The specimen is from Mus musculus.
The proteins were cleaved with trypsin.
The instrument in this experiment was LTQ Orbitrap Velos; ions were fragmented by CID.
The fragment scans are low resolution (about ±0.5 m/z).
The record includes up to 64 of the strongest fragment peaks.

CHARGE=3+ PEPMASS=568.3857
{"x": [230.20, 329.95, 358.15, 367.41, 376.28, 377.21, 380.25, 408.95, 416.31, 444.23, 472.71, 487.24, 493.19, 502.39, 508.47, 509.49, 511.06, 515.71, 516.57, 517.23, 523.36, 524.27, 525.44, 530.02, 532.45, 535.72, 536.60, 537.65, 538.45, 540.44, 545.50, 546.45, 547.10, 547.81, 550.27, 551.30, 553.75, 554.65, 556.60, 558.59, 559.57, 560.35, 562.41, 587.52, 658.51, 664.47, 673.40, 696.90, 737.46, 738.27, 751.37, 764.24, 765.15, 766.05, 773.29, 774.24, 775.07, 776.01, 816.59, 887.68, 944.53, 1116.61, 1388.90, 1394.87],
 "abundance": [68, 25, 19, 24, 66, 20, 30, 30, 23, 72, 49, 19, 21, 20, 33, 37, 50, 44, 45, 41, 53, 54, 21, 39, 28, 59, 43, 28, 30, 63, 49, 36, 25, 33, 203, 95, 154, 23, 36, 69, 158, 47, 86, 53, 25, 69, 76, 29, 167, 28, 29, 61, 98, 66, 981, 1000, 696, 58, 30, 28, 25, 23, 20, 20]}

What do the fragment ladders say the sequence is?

The 3+ precursor at m/z 568.3857 corresponds to a neutral mass of 1702.135 Da.

y series from the C-terminal end, starting value H2O + H+ (19.018):
y1 376.28: +357.26 = K(+229.16)
y(n) 887.68: +511.40 = an open gap
y(n) 944.53: +56.85 = G
y(n) 1116.61: +172.08 = a gap (could be A + T, or D + G, in either order)
From the last y ion up to MH+: 586.53 = K(+229.16) with the terminal +229.16

b series | from N-terminus | start H+ (1.007):
b1 587.52: +586.51 = K(+229.16) with the terminal +229.16
b2 658.51: +70.99 = A
b4 816.59: +158.08 = a gap (could be A + S, or G + T, in either order)

From b 658.51, y 944.53 and the neutral mass: 101.11 = T

What the steps support is (tmt)-K(tmt)ATG<511.40>K(tmt); they leave the rest open.

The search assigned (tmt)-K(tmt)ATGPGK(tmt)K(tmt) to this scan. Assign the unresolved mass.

PGK(tmt) accounts for the 511.40 gap (calc. 511.332).
Its calculated mass is 1702.128 Da, and the precursor gives 1702.135.

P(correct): 99%
Annotated peaks: y1+ at 376.28, y1+ iso1 at 377.21, b4++ at 408.95, y4++ at 444.23, y6++ at 523.36, y7-H2O++ or y7-NH3++ at 550.27, prec-H2O+++ at 562.41, b1+ at 587.52, b2+ at 658.51, b7++ at 664.47, b4+ at 816.59, y4+ at 887.68, y5+ at 944.53, y7+ at 1116.61